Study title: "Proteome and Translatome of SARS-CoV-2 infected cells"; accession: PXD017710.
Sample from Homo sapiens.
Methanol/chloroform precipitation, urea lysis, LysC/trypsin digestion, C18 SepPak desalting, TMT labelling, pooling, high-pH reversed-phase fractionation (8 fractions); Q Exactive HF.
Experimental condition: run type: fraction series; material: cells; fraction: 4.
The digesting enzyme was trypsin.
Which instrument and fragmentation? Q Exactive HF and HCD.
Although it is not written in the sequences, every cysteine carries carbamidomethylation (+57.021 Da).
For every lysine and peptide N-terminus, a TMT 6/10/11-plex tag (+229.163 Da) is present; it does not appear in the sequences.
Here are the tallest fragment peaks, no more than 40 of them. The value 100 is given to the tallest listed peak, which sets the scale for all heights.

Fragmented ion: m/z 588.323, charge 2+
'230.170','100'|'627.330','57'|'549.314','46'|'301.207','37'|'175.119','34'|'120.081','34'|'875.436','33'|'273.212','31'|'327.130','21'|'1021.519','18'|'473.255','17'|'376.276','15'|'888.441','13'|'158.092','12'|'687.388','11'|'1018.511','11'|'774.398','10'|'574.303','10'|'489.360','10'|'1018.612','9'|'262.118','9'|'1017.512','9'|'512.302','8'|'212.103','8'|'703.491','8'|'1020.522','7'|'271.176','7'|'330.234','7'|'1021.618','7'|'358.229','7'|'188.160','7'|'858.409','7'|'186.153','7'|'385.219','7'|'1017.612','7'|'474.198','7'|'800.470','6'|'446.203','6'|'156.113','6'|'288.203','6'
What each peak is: 120.081 immonium F | 158.092 y1-NH3+ | 175.119 y1+ | 212.103 internal PN | 230.170 tag ion | 262.118 internal FN | 271.176 y2-NH3+ | 273.212 a1+ | 288.203 y2+ | 301.207 b1+ | 327.130 internal PND | 385.219 y3-NH3+ | 474.198 internal PNDF | 512.302 b3+ | 549.314 y4+ | 627.330 b4+ | 774.398 b5+ | 858.409 y7-NH3+ | 875.436 y7+ | 888.441 b6+
Matches:
1) APNDFNLR	near certain
Formula: C49[13C]4H83N14[15N]O15
Calculated mass: 1174.6298 Da
Share of listed intensity explained: 72%
Backbone bonds with an ion: 6 of 7
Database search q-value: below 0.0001
Protein: Glycogen phosphorylase, liver form (PYGL, P06737)
Position in protein: 249-256
Order not shown by the fragments: P2-N3